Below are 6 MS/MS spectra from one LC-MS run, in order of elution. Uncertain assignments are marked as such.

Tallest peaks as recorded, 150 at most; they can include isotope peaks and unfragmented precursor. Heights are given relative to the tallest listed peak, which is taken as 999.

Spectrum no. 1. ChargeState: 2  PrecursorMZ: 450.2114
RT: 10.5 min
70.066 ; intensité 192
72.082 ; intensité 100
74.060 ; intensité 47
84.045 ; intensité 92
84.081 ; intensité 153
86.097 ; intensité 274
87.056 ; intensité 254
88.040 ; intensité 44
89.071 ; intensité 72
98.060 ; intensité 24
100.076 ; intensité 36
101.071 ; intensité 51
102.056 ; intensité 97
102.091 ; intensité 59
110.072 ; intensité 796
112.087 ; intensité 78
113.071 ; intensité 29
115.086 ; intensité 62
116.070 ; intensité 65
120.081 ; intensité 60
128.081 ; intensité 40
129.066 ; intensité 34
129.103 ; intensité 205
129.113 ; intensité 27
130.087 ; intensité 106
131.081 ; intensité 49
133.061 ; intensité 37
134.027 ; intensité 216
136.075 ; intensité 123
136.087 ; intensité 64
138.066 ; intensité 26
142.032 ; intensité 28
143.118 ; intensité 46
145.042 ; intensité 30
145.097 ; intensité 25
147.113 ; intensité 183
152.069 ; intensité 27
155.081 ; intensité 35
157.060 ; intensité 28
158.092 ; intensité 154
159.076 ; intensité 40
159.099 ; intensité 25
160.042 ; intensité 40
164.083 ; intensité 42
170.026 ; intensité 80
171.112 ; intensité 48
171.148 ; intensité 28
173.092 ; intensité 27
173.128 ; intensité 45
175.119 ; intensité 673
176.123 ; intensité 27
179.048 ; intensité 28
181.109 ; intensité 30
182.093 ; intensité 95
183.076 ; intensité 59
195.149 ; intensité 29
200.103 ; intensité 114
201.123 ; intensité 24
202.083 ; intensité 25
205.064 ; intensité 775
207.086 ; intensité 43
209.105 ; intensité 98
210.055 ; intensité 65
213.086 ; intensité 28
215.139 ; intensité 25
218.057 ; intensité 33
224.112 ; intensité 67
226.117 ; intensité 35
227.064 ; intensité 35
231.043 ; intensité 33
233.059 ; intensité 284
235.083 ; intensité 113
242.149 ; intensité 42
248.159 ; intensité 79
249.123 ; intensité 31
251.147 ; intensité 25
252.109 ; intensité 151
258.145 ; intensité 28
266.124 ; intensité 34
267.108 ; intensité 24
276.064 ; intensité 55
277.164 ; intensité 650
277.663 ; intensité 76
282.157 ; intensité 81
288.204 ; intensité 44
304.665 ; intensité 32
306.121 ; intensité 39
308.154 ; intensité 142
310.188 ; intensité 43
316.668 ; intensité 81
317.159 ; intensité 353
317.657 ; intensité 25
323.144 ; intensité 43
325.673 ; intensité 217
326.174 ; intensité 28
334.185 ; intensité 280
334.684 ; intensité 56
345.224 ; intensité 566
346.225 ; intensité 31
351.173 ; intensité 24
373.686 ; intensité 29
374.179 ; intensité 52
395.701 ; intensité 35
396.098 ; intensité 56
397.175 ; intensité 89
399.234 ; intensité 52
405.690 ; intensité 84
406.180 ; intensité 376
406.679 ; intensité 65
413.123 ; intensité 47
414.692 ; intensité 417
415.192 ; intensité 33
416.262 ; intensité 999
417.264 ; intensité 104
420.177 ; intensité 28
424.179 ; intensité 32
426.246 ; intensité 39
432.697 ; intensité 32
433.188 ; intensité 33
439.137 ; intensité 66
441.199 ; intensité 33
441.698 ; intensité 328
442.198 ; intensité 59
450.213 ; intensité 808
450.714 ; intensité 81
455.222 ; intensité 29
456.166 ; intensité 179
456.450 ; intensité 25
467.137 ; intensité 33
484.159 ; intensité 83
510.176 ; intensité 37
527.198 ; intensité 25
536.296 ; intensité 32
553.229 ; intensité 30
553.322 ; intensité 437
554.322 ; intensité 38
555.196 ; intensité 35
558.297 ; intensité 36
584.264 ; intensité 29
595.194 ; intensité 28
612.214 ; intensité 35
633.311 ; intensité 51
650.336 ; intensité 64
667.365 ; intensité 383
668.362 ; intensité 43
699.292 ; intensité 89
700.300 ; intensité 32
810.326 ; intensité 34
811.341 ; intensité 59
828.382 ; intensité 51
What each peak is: none
Proposed peptides: no confident match
Observed mass: 898.408 Da

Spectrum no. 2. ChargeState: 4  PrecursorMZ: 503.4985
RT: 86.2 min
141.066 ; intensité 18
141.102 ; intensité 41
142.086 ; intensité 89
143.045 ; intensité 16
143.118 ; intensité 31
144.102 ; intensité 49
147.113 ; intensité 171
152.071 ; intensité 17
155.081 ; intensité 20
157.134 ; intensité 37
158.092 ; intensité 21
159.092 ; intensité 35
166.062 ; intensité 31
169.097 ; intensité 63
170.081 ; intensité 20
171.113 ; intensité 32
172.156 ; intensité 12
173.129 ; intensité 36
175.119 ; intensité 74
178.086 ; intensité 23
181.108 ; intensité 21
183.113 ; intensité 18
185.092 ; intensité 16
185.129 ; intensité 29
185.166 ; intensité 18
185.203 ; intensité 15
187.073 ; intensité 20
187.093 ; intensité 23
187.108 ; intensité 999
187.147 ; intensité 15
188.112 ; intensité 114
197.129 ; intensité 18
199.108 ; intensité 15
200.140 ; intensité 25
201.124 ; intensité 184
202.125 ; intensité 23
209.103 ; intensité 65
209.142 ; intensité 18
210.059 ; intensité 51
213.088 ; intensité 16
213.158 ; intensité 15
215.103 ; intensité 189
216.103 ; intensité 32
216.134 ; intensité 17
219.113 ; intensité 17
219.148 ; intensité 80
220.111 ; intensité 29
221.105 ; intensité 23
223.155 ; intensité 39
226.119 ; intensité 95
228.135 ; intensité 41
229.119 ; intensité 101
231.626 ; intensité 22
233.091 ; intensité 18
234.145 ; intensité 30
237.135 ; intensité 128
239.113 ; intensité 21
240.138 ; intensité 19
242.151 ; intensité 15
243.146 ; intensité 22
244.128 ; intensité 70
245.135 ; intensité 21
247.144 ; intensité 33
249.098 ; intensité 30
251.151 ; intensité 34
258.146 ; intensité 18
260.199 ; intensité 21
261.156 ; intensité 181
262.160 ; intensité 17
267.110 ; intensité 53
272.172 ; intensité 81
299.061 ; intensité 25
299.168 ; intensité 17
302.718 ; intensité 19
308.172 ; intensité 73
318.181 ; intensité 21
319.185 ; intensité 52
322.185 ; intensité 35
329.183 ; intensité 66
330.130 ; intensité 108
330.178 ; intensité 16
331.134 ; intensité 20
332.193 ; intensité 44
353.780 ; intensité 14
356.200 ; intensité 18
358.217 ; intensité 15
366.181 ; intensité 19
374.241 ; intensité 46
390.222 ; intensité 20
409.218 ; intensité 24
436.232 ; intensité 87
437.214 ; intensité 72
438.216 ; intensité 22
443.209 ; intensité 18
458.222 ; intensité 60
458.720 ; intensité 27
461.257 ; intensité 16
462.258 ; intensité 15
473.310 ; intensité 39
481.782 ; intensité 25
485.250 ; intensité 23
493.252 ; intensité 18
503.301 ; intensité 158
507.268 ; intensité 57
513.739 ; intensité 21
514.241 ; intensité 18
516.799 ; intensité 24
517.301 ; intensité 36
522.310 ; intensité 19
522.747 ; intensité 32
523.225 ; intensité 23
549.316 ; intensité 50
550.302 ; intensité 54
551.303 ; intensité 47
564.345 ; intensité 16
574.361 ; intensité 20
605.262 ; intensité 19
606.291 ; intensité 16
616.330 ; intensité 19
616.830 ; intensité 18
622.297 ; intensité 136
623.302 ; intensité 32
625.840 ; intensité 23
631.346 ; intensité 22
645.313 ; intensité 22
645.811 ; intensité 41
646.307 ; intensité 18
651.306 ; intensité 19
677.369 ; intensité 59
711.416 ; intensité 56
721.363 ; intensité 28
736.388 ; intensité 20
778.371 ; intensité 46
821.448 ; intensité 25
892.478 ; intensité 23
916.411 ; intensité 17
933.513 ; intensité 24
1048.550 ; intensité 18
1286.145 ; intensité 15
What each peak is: none
Proposed peptides: no confident match
Observed mass: 2009.965 Da

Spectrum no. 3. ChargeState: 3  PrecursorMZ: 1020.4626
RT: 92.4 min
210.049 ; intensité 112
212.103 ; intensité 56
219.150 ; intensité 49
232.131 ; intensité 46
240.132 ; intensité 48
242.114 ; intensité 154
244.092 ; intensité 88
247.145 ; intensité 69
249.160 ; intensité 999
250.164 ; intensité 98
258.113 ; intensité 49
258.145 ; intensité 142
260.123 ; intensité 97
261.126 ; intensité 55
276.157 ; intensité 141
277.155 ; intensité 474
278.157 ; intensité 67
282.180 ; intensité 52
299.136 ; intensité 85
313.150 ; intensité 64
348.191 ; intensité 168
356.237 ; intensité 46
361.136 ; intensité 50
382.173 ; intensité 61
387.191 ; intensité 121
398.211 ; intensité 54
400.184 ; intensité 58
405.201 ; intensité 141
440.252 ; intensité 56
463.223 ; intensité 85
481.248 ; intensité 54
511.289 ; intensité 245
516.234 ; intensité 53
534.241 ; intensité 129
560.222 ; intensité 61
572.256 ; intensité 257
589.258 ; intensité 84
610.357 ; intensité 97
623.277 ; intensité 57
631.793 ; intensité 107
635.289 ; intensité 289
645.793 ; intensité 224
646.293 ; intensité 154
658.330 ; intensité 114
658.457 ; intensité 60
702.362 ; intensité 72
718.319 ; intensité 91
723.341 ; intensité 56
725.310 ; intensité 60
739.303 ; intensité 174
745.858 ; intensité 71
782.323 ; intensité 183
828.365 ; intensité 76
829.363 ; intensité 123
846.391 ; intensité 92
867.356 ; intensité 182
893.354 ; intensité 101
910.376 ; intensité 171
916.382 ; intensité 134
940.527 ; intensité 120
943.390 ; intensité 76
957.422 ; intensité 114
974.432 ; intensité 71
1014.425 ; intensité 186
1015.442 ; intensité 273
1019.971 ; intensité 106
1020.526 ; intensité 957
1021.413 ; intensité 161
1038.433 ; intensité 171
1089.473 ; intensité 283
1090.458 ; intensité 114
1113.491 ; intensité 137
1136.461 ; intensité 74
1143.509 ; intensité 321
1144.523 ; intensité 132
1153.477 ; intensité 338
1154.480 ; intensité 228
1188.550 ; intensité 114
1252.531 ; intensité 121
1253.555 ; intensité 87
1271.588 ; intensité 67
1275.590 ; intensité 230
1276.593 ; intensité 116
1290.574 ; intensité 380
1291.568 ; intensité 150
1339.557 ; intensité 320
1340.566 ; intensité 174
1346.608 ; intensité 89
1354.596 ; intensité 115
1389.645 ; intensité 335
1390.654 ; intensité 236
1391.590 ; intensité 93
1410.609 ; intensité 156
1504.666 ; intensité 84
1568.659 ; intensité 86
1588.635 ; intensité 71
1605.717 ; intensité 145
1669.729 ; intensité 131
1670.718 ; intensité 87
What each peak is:
- 276.157: y2 +EK
- 405.201: y3 +E
- 534.241: y4 +E
- 635.289: y5 +T
- 782.323: y6 +M(ox)
- 910.376: y7 +Q
- 1038.433: y8 +Q
- 1153.477: y9 +D
- 1252.531: y10 +V
- 1339.557: y11 +S
- 1410.609: y12 +A
- 1568.659: y14 +GT
- 1669.729: y15 +T
- 1391.590: y25++
- 277.155: b2 +YL
- 348.191: b3 +A
- 463.223: b4 +D
- 916.382: b8
- 1015.442: b9 +V
- 1143.509: b10 +Q
- 572.256: b10++
- 1290.574: b11 +F
- 645.793: b11++
- 1389.645: b12 +V
- 745.858: b13++ +T
- 258.145: y2-H2O
- 387.191: y3-H2O
- 516.234: y4-H2O
- 893.354: y7-NH3
- 1089.473: y9-CH4SO
- 1136.461: y9-NH3
- 1346.608: y12-CH4SO
- 1605.717: y15-CH4SO
- 249.160: a2
- 219.150: internal FV-CO
- 242.114: internal TGT-H2O
- 244.092: internal DQ
- 247.145: internal FV
- 260.123: internal TGT
- 250.164: a2 iso1
- 278.157: b2 iso1
- 646.293: b11++ iso1
- 1154.480: y9 iso1
- 1291.568: b11 iso1
- 1340.566: y11 iso1
- 1390.654: b12 iso1
- 1670.718: y15 iso1
Proposed peptides:
1) YLADNDSHVQFVTGTASVDQQM(ox)TEEEK via the M+1 peak	confident, 99%
Protein: E3 ubiquitin-protein ligase hecd-1 (hecd-1, V6CLA2) | Taxon: Caenorhabditis elegans | Observed mass: 3058.366 Da (M+1 peak)

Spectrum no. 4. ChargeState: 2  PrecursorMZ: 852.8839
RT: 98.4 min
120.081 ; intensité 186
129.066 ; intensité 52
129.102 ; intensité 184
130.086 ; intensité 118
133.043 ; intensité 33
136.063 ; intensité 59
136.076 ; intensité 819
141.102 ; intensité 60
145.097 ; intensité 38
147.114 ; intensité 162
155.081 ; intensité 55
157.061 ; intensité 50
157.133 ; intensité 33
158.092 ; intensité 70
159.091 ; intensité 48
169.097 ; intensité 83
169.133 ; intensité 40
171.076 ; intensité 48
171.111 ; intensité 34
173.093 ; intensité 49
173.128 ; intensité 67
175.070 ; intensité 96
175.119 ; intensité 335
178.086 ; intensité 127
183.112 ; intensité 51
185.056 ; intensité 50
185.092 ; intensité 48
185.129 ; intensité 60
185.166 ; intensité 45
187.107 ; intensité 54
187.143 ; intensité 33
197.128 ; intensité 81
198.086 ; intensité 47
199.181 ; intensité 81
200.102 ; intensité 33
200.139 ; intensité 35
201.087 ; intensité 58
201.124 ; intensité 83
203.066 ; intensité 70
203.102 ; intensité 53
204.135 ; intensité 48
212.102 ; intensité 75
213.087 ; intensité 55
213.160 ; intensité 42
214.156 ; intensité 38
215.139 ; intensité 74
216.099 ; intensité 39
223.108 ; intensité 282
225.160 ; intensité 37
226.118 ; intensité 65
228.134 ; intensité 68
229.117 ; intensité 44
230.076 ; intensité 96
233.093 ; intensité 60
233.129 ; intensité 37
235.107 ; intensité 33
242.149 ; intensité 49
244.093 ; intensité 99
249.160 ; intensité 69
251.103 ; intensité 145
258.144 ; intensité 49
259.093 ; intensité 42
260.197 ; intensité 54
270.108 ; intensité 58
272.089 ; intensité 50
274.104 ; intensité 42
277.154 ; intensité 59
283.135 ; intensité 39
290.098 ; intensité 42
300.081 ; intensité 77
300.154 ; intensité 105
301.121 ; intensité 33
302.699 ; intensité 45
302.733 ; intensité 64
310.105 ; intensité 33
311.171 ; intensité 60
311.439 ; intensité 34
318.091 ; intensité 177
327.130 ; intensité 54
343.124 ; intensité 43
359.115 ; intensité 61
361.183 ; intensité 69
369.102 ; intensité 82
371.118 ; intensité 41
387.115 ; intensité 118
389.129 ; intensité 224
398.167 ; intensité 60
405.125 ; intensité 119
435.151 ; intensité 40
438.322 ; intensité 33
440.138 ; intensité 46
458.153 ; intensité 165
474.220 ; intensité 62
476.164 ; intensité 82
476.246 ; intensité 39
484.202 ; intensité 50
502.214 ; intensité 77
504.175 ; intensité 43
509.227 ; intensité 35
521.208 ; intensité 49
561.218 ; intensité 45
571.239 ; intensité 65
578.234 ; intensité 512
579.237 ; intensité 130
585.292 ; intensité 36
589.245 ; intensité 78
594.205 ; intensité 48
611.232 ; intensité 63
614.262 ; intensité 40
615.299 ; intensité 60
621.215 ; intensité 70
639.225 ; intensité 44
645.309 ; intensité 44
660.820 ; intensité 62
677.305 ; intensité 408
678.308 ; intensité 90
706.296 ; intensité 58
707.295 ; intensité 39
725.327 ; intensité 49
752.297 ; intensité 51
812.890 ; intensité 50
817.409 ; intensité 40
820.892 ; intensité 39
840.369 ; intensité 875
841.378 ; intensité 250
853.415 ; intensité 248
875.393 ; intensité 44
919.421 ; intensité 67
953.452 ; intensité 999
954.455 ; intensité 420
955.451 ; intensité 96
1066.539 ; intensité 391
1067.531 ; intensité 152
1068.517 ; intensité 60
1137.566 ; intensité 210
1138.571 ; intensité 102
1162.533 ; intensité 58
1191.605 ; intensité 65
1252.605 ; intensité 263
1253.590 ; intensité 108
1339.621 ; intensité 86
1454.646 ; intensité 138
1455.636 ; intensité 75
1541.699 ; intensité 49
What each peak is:
- 175.119: y1 +R
- 361.183: y3 +GE
- 521.208: y4 +C(cam)
- 578.234: y5 +G
- 677.305: y6 +V
- 840.369: y7 +Y
- 953.452: y8 +I
- 1066.539: y9 +I
- 1137.566: y10 +A
- 1252.605: y11 +D
- 1339.621: y12 +S
- 1454.646: y13 +N(deam)
- 1541.699: y14 +S
- 251.103: b2 +YS
- 639.225: b6
- 752.297: b7 +I
- 158.092: y1-NH3
- 561.218: y5-NH3
- 233.093: b2-H2O
- 435.151: b4-H2O
- 621.215: b6-H2O
- 223.108: a2
- 611.232: a6
- 157.133: internal AI-CO
- 175.070: internal SN(deam)-CO
- 185.056: internal SN(deam)-H2O
- 185.129: internal AI
- 203.066: internal SN(deam)
- 249.160: internal IY-CO
- 272.089: internal SN(deam)S-H2O
- 274.104: internal SDA
- 277.154: internal IY
- 290.098: internal SN(deam)S
- 300.081: internal N(deam)SD-H2O
- 300.154: internal DAI
- 318.091: internal N(deam)SD
- 389.129: internal N(deam)SDA
- 405.125: internal SN(deam)SD
- 133.043: imm. C(cam)
- 136.076: imm. Y
- 579.237: y5 iso1
- 678.308: y6 iso1
- 841.378: y7 iso1
- 954.455: y8 iso1
- 955.451: y8 iso2
- 1138.571: y10 iso1
- 1455.636: y13 iso1
Proposed peptides:
1) YSN(deam)SDAIIYVGC(cam)GER	confident, 99%
Protein: V-type proton ATPase catalytic subunit A (vha-13, Q9XW92) | Taxon: Caenorhabditis elegans | Observed mass: 1703.753 Da

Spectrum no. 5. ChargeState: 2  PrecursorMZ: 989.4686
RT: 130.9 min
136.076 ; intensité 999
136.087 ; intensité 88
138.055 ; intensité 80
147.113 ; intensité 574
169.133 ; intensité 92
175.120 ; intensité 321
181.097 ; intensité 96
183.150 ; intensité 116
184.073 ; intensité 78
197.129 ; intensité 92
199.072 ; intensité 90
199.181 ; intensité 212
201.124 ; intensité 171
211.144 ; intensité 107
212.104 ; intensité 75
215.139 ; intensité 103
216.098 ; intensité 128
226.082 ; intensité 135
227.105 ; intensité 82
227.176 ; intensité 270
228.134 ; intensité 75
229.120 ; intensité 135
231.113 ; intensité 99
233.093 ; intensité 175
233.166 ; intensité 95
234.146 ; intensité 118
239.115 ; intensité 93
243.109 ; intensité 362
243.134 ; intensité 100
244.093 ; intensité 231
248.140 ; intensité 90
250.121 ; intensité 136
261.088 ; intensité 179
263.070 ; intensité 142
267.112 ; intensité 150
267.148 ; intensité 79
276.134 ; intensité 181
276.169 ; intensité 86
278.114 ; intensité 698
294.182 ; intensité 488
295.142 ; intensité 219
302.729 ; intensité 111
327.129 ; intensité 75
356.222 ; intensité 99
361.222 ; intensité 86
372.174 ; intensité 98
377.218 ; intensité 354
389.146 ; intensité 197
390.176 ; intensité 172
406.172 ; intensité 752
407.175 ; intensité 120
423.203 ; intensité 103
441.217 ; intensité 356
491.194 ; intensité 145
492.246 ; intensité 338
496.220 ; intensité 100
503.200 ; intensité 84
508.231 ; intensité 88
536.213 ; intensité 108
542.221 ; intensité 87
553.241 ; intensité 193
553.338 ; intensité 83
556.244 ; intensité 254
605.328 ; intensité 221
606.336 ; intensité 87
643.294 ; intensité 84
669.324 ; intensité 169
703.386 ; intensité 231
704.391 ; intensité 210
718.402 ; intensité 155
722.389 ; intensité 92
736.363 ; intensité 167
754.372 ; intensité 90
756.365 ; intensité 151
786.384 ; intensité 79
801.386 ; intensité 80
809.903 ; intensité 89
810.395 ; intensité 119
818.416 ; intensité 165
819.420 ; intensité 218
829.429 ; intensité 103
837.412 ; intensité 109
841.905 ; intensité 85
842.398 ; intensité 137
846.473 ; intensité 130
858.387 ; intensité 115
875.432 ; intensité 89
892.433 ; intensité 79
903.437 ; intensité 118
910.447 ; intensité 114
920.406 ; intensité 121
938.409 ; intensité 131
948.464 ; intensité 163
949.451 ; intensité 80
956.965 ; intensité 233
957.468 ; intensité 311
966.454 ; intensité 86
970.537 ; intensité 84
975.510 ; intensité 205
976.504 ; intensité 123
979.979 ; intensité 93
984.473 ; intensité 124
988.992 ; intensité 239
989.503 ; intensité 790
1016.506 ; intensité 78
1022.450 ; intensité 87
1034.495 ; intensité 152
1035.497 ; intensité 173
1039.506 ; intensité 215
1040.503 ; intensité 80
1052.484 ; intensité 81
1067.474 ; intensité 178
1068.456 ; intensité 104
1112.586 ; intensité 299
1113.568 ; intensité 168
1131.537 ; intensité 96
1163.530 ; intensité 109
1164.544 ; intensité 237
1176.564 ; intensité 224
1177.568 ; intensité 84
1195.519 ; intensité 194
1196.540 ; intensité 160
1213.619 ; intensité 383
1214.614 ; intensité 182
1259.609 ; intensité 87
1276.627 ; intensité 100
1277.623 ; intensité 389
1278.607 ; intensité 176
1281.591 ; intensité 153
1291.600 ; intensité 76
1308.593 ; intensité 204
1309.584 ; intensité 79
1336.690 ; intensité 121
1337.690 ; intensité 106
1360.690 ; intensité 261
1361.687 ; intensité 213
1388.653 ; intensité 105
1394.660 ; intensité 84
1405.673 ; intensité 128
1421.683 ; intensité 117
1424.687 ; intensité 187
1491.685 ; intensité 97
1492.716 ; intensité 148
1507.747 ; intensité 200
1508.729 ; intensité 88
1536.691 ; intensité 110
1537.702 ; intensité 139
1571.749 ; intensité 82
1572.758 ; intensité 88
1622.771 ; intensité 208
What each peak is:
- 147.113: y1 +K
- 294.182: y2 +F
- 441.217: y3 +M(ox)
- 556.244: y4 +D
- 669.324: y5 +L
- 1039.506: y8 +EQL
- 1176.564: y9 +H
- 1277.623: y10 +T
- 1424.687: y11 +F
- 1571.749: y12 +F
- 786.384: y12++
- 278.114: b2 +YN
- 406.172: b3 +Q
- 553.241: b4 +F
- 938.409: b7 +FTH
- 1067.474: b8 +E
- 1195.519: b9 +Q
- 1308.593: b10 +L
- 1421.683: b11 +L
- 1536.691: b12 +D
- 276.169: y2-H2O
- 377.218: y3-CH4SO
- 423.203: y3-H2O
- 492.246: y4-CH4SO
- 605.328: y5-CH4SO
- 846.473: y7-CH4SO
- 975.510: y8-CH4SO
- 1213.619: y10-CH4SO
- 1259.609: y10-H2O
- 1360.690: y11-CH4SO
- 841.905: y13-NH3++
- 261.088: b2-NH3
- 389.146: b3-NH3
- 536.213: b4-NH3
- 920.406: b7-H2O
- 250.121: a2
- 956.965: p-CH4SO++
- 390.176: internal NQF
- 136.076: imm. Y
- 407.175: b3 iso1
- 606.336: y5-CH4SO iso1
- 957.468: p-CH4SO++ iso1
- 1040.503: y8 iso1
- 1177.568: y9 iso1
- 1214.614: y10-CH4SO iso1
- 1361.687: y11-CH4SO iso1
- 1537.702: b12 iso1
- 1572.758: y12 iso1
Proposed peptides:
1) YNQFFTHEQLLDM(ox)FK via the M+1 peak	confident, 99%
Protein: Fatty acid synthase (fasn-1, P91871) | Taxon: Caenorhabditis elegans | Observed mass: 1976.923 Da (M+1 peak)

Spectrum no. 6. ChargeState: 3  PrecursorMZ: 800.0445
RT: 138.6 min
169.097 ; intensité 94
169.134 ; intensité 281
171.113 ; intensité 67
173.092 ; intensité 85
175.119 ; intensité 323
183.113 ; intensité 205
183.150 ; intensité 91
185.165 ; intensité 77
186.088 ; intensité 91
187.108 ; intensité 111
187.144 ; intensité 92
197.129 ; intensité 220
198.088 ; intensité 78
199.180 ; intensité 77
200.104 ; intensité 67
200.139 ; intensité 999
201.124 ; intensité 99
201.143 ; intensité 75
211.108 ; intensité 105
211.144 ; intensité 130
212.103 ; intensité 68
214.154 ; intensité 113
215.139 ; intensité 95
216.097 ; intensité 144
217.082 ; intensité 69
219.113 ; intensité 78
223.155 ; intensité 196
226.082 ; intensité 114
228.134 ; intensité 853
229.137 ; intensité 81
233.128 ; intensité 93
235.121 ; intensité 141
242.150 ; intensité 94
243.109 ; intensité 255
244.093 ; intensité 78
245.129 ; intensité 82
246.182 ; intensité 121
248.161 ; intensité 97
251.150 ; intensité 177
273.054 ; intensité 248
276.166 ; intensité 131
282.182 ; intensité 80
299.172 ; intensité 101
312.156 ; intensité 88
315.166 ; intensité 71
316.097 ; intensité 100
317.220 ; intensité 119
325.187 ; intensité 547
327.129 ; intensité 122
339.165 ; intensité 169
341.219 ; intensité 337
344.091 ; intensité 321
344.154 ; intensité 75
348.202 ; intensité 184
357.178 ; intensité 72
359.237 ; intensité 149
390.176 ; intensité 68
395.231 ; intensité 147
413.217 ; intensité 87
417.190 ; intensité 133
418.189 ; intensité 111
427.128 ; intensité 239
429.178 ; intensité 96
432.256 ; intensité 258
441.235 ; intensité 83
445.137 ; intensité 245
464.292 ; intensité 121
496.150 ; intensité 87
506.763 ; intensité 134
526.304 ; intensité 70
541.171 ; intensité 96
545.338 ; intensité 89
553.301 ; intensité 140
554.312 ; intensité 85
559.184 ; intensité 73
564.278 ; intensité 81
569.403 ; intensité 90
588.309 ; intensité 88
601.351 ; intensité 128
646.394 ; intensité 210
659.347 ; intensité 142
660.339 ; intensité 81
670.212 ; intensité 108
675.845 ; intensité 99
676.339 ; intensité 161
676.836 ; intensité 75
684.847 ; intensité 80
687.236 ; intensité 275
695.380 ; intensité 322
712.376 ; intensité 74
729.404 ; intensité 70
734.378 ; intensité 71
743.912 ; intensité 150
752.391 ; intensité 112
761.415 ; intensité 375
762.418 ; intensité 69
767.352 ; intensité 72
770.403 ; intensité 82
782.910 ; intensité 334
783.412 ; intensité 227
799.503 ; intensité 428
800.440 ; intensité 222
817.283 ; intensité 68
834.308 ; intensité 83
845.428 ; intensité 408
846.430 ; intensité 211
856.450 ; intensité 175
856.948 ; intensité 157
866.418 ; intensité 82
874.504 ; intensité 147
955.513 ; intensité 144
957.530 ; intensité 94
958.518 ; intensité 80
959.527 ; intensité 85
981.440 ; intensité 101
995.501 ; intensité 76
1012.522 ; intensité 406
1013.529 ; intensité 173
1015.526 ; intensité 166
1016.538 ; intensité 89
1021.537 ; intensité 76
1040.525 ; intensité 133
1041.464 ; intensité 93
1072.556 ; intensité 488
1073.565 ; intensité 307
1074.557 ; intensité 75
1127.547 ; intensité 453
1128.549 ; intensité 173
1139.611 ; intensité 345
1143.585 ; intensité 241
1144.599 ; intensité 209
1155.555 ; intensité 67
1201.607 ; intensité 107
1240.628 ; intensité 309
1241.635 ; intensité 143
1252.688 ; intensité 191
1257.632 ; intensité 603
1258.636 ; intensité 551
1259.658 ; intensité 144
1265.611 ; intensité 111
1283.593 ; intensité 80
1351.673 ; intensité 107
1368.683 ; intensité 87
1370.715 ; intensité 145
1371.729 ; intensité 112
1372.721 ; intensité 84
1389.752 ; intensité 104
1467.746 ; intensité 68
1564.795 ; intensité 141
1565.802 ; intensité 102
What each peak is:
- 246.182: y2 +VK
- 317.220: y3 +A
- 464.292: y4 +F
- 601.351: y5 +H
- 729.404: y6 +Q
- 955.513: y8 +PE
- 1012.522: y9 +G
- 506.763: y9++
- 1127.547: y10 +D
- 564.278: y10++
- 1240.628: y11 +I
- 1368.683: y12 +Q
- 684.847: y12++
- 1467.746: y13 +V
- 734.378: y13++
- 1564.795: y14 +P
- 782.910: y14++
- 856.450: y15++ +F
- 273.054: b2 +C(pyrocam)E
- 344.091: b3 +A
- 445.137: b4 +T
- 559.184: b5 +N
- 687.236: b6 +Q
- 834.308: b7 +F
- 1041.464: b18++
- 712.376: y6-NH3
- 995.501: y9-NH3
- 1351.673: y12-NH3
- 675.845: y12-H2O++
- 676.339: y12-NH3++
- 427.128: b4-H2O
- 541.171: b5-H2O
- 670.212: b6-NH3
- 817.283: b7-NH3
- 316.097: a3
- 325.187: internal PVQ
- 341.219: internal VQI
- 344.154: internal TNQ
- 357.178: internal QID
- 390.176: internal NQF
- 553.301: internal PVQID
- 676.836: y12-NH3++ iso1
- 783.412: y14++ iso1
- 856.948: y15++ iso1
- 1013.529: y9 iso1
- 1128.549: y10 iso1
- 1241.635: y11 iso1
- 1565.802: y14 iso1
Proposed peptides:
1) C(pyrocam)EATNQFPVQIDGPEQHFAVK	leaning, 75%
Observed mass: 2397.112 Da

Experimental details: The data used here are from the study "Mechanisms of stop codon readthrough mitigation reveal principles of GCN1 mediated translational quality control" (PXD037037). Organisms in this study: Caenorhabditis elegans and Homo sapiens. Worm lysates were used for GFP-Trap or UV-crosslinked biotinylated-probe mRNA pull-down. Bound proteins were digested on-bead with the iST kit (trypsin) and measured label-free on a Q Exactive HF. The peptides come from proteins digested with trypsin. Instrument: Q Exactive HF, HCD.